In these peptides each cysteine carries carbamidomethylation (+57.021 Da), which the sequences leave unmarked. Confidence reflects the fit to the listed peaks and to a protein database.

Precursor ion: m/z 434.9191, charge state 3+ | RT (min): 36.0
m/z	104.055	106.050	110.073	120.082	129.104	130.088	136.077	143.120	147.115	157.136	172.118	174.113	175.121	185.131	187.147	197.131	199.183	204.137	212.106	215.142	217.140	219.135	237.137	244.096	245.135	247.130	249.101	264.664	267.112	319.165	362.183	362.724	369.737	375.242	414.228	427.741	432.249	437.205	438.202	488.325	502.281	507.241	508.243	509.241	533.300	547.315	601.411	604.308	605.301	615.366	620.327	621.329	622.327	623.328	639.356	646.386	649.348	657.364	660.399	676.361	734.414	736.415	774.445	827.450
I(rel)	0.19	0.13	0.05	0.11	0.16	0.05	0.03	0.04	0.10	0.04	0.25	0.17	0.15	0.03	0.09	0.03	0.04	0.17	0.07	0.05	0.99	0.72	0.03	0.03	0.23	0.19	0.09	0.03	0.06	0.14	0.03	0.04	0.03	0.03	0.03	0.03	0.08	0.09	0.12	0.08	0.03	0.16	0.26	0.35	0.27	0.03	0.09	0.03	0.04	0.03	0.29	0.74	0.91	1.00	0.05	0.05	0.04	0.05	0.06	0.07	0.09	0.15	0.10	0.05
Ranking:
- LKNEATITLDGK [90%]
Calculated mass: 1301.7191 Da | Precursor mass error: +12.6 ppm | Share of listed intensity explained: 12% | Bond coverage: 6 of 11 | Taxon: Carnobacterium divergens | Residues the ladder does not order: L1-T6
Peaks accounted for:
ion	m/z
y1-H2O	129.104
y1-NH3	130.088
y1	147.115
y2	204.137
y3	319.165
b8-NH3^2+	427.741
y4	432.249
y5	533.300
b6-H2O	639.356
y6	646.386
b6	657.364

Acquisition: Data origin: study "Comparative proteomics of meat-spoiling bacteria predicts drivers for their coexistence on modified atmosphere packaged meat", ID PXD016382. Sample conditions: material: bacterial cells; medium: meat simulation medium; time: exponential growth phase. Proteolysis: trypsin. Fragmentation by HCD; spectra measured on Q Exactive HF-X.